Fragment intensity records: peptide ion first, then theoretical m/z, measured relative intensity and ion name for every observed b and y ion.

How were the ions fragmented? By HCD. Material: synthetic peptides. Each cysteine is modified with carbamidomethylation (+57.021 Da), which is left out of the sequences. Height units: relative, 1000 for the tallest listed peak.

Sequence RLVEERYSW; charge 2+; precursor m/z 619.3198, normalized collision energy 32
205.0972 [276] y(1)
270.1924 [44] b(2)
292.1292 [306] y(2)
369.2609 [138] b(3)
392.2272 [455] b(6)^2
473.7589 [121] b(7)^2
498.3035 [375] b(4)
517.2749 [259] b(8)^2
611.2936 [1000] y(4)
627.3461 [236] b(5)
740.3362 [369] y(5)
869.3788 [155] y(6)
968.4472 [293] y(7)
1081.5312 [338] y(8)

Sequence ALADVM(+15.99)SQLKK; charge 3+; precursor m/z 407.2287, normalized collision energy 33
147.1128 [714] y(1)
185.1284 [623] b(2)
256.1656 [29] b(3)
275.2078 [564] y(2)
375.7126 [199] y(6)^2
388.2918 [326] y(3)
425.2468 [459] y(7)^2
482.7602 [311] y(8)^2
516.3504 [113] y(4)
518.2788 [274] y(9)^2
603.3824 [1000] y(5)
750.4178 [787] y(6)
849.4863 [240] y(7)
964.5132 [129] y(8)
1035.5503 [51] y(9)

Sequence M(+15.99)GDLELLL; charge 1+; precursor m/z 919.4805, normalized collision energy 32
132.1019 [6] y(1)
205.0641 [397] b(2)
245.1860 [40] y(2)
320.0911 [1000] b(3)
358.2700 [8] y(3)
433.1751 [427] b(4)
487.3126 [5] y(4)
562.2177 [511] b(5)
675.3018 [280] b(6)
788.3859 [36] b(7)

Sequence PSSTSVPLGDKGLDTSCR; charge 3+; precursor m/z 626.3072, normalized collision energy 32
175.1190 [168] y(1)
185.0921 [196] b(2)
272.1241 [56] b(3)
460.2038 [31] b(5)
468.7320 [120] y(8)^2
523.2293 [213] y(4)
526.2455 [18] y(9)^2
535.2798 [25] b(11)^2
554.7562 [122] y(10)^2
559.2722 [87] b(6)
611.2982 [71] y(11)^2
638.2562 [96] y(5)
659.8246 [1000] y(12)^2
709.3588 [81] y(13)^2
751.3403 [73] y(6)
752.8749 [161] y(14)^2
803.3987 [92] y(15)^2
808.3618 [285] y(7)
846.9147 [253] y(16)^2
890.4307 [271] y(17)^2
936.4567 [120] y(8)
1051.4836 [59] y(9)
1108.5051 [109] y(10)
1318.6420 [253] y(12)

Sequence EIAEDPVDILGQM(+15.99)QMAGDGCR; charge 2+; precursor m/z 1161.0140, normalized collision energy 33
175.1190 [102] y(1)
243.1339 [384] b(2)
314.1711 [126] b(3)
392.1711 [972] y(3)
507.1980 [81] y(4)
558.2406 [97] b(5)
564.2195 [471] y(5)
635.2566 [489] y(6)
766.2971 [304] y(7)
869.3887 [263] b(8)
882.3973 [113] y(16)^2
894.3557 [156] y(8)
982.4728 [158] b(9)
1041.3910 [120] y(9)
1226.4711 [1000] y(11)
1339.5552 [594] y(12)
1452.6392 [108] y(13)
1567.6661 [140] y(14)